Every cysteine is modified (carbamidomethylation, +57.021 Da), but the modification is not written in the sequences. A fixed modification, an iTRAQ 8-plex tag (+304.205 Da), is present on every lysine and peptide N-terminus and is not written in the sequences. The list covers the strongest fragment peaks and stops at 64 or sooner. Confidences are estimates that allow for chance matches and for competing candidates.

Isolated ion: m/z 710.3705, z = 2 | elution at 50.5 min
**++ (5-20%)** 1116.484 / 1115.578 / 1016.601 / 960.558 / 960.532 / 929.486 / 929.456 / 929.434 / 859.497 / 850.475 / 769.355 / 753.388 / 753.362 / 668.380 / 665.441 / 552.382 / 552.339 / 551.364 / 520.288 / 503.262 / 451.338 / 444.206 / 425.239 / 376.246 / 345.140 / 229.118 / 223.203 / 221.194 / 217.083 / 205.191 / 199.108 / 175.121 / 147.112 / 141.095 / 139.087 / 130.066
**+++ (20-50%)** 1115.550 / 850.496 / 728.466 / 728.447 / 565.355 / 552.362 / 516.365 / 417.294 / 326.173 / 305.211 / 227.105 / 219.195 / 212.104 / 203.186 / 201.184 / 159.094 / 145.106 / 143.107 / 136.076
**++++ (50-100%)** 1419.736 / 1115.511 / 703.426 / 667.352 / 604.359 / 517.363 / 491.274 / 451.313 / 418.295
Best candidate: WFDFPFTR
ID confidence: 90%
Alternative assignments: nothing close
Mods: only the fixed ones
Theoretical neutral mass: 1418.7290 Da
Matched intensity: 19%
Bond coverage: 4 of 7
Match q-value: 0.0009
From protein: UBR-type domain-containing protein (UBR4, A0ABI7ZK53)
Residues: 2482-2489
Species: Felis catus
Neutral mass: 1418.726 Da
Residues the ladder does not order: F2-D3, P5-T7
Ions assigned: 159.094 immonium W, 175.121 y1+, 305.211 intact tag, 503.262 y4-NH3+, 520.288 y4+, 667.352 y5+, 753.388 b3+, 929.456 y7+, 1419.736 precursor+

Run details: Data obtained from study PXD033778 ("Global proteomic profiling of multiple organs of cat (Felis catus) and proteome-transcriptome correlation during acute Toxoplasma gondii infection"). Derived from Felis catus. The protease here was trypsin. Mass spectrometer used: TripleTOF 5600.